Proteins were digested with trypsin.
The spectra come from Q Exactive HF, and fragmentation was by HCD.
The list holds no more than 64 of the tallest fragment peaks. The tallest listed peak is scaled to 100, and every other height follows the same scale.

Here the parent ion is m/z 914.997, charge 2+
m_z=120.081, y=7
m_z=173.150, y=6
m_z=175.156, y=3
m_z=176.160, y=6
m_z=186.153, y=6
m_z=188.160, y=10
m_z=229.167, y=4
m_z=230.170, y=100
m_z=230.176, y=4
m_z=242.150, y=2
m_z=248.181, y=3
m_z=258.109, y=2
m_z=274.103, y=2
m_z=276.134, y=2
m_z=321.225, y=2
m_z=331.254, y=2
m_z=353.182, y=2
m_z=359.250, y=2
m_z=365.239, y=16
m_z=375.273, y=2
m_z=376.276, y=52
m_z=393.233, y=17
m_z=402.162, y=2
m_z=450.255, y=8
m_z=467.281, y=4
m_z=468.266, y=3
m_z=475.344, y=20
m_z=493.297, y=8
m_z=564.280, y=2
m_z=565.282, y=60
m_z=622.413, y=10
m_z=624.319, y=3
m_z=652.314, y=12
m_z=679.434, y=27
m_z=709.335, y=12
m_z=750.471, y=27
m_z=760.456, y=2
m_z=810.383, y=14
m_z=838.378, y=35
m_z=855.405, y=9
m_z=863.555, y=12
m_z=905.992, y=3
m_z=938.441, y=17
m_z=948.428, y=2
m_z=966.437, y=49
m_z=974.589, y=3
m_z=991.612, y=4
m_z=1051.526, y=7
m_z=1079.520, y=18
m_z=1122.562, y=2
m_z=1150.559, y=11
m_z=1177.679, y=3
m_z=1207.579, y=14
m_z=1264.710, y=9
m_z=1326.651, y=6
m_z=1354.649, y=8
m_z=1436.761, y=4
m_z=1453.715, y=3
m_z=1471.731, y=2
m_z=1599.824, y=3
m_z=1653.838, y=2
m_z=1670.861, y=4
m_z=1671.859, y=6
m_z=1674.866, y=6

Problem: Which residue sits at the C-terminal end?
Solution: Lysine (K)

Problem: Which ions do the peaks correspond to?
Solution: y1 (376.276), y2 (475.344), y3 (622.413), y4 (679.434), y5 (750.471), y6 (863.555), y7 (991.612), y9 (1177.679), y10 (1264.710), y12 (1436.761), b1 (393.233), b2 (450.255), b3 (565.282), b4 (652.314), b5 (709.335), b6 (838.378), b7 (966.437), b8 (1079.520), b9 (1150.559), b10 (1207.579), b11 (1354.649), b12 (1453.715), y1-NH3 (359.250), y7-NH3 (974.589), b7-H2O (948.428), a1 (365.239), a4 (624.319), a6 (810.383), a7 (938.441), a8 (1051.526), a9 (1122.562), a11 (1326.651), precursor-H2O 2+ (905.992), int(QI) (242.150), int(EQ) (258.109), int(SGE) (274.103), int(AGF) (276.134), int(SGEQ) (402.162), F immonium (120.081), intact tag (230.170)

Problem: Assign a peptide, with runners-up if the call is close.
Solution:
- (tmt)-YGDSGEQIAGFVK(tmt) (confident)

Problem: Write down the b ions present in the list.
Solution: b1, b2, b3, b4, b5, b6, b7, b8, b9, b10, b11 and b12.

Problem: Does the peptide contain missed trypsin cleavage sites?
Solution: None were missed.